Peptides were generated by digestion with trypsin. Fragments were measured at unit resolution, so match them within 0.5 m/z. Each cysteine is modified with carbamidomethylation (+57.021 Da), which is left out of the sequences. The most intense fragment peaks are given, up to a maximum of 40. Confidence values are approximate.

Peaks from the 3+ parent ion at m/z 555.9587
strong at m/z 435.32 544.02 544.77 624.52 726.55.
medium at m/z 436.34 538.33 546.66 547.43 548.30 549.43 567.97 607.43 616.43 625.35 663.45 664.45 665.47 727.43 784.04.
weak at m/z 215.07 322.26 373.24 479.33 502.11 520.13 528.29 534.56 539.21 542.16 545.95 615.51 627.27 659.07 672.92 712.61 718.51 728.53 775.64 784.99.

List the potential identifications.
1) VDGFLDKNNDLLFR: 99%

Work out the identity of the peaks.
726.55 is y12++ | 624.52 is y10++ | 435.32 is y3 | 567.97 is y9++ | 784.04 is y13++ | 616.43 is b11++ | 607.43 is b11-H2O++ | 436.34 is y3 iso1 | 663.45 is y5 | 322.26 is y2 | 215.07 is b2 | 672.92 is b12++